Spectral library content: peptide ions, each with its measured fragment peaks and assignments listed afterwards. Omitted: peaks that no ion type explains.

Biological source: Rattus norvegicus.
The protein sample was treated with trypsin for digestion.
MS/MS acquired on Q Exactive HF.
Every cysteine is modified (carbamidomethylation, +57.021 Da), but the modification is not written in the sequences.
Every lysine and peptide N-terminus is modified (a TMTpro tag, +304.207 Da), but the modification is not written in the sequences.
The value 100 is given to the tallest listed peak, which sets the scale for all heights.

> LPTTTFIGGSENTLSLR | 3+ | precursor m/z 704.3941
- {1033.527, 100} y10
- {120.081, 55} imm. F
- {800.484, 52} b5-H2O
- {418.298, 43} b1
- {976.506, 26} y9
- {1146.611, 25} y11
- {818.494, 24} b5
- {616.399, 16} b3
- {699.436, 16} b4-H2O
- {965.563, 15} b6
- {1015.511, 11} y10-H2O
- {717.447, 11} b4
- {947.552, 8} b6-H2O
- {919.485, 8} y8
- {175.119, 7} y1
- {832.452, 7} y7
- {375.235, 7} y3
- {1293.680, 5} y12
- {598.389, 5} b3-H2O
- {937.568, 4} a6
- {390.304, 4} a1
- {589.367, 4} y5
- {488.319, 3} y4
- {588.404, 3} a3
- {1128.596, 3} y11-H2O
- {958.491, 3} y9-H2O
- {305.214, 2} cleaved tag
- {686.382, 2} y6-NH3
How sure: 0.99

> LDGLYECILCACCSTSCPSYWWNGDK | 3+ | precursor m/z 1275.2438
- {1155.568, 100} b7
- {923.490, 98} y5
- {1268.652, 95} b8
- {1381.736, 95} b9
- {1456.719, 90} y9
- {737.411, 86} y4
- {995.537, 83} b6
- {1109.570, 76} y6
- {703.431, 71} b4
- {866.494, 65} b5
- {623.368, 62} y3
- {451.320, 46} y1
- {1541.767, 30} b10
- {533.325, 29} b2
- {136.076, 19} imm. Y
- {1272.634, 18} y7
- {1612.804, 18} b11
- {1616.749, 17} y10
- {1240.657, 15} a8
- {1127.573, 14} a7
- {392.105, 14} int CAC
- {418.299, 14} b1
- {566.347, 14} y2
- {906.464, 12} y5-NH3
- {675.436, 12} a4
- {348.155, 11} int PSY
- {590.349, 11} b3
- {1439.697, 11} y9-NH3
- {330.145, 10} int PSY-H2O
- {1513.772, 10} a10
- {305.214, 9} cleaved tag
- {534.234, 8} int PSYW
- {232.075, 8} int CA
- {321.068, 8} int CC
How sure: 0.99

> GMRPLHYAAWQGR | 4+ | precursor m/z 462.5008
- {996.573, 100} b6
- {136.076, 70} imm. Y
- {968.578, 43} a6
- {110.071, 37} imm. H
- {859.514, 33} b5
- {617.315, 32} y5
- {688.353, 26} y6
- {159.092, 23} imm. W
- {546.279, 21} y4
- {831.519, 20} a5
- {1230.673, 16} b8
- {1159.637, 13} b7
- {360.199, 13} y3
- {1131.641, 10} a7
- {175.119, 8} y1
- {851.416, 7} y7
- {1301.711, 7} b9
- {343.172, 7} y3-NH3
- {232.140, 6} y2
- {305.215, 4} cleaved tag
- {529.252, 4} y4-NH3
- {158.092, 4} y1-NH3
How sure: 0.99

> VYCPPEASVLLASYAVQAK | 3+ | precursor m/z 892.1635
- {727.377, 100} b3
- {1190.584, 69} b8-H2O
- {1289.653, 65} b9-H2O
- {1121.563, 40} b7
- {1050.525, 39} b6
- {451.320, 35} y1
- {522.357, 34} y2
- {1420.748, 31} b10
- {650.416, 29} y3
- {749.485, 27} y4
- {1208.594, 25} b8
- {820.522, 22} y5
- {1307.664, 21} b9
- {824.430, 16} b4
- {324.156, 14} int PPE
- {1070.618, 13} y7
- {567.346, 11} b2
- {983.586, 10} y6
- {1141.655, 10} y8
- {395.193, 10} int PPEA
- {633.390, 9} y3-NH3
- {1533.831, 8} b11
- {404.283, 6} b1
- {921.482, 5} b5
- {136.076, 5} imm. Y
- {305.215, 5} cleaved tag
How sure: 0.99

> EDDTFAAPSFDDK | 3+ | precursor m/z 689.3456
- {120.081, 100} imm. F
- {765.359, 77} b4
- {1012.527, 46} y6
- {747.348, 44} b4-H2O
- {983.464, 37} b6
- {912.427, 35} b5
- {681.374, 32} y3
- {451.320, 26} y1
- {915.474, 26} y5
- {664.311, 26} b3
- {566.347, 25} y2
- {828.443, 21} y4
- {1054.501, 20} b7
- {185.092, 12} int PS
- {894.416, 11} b5-H2O
- {157.097, 11} int PS-CO
- {884.431, 11} a5
- {305.215, 9} cleaved tag
- {167.082, 7} int PS-H2O
- {549.284, 6} b2
- {447.187, 6} int PSFD
- {434.257, 5} b1
- {955.469, 5} a6
- {737.364, 5} a4
- {897.463, 4} y5-H2O
How sure: 0.99

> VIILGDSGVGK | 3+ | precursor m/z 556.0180
- {630.451, 100} b3
- {508.341, 97} y2
- {517.367, 54} b2
- {743.535, 33} b4
- {404.283, 20} b1
- {451.320, 17} y1
- {1059.637, 14} b8
- {664.432, 14} y4
- {607.411, 11} y3
- {800.556, 11} b5
- {915.583, 11} b6
- {1041.627, 8} b8-H2O
- {242.077, 7} int GDS-H2O
- {286.140, 7} int LGD
- {305.214, 7} cleaved tag
- {1002.615, 5} b7
- {751.464, 4} y5
- {376.288, 4} a1
- {602.456, 4} a3
- {923.511, 3} y7
- {260.088, 3} int GDS
- {171.113, 3} int LG
- {145.061, 2} int SG
How sure: 0.99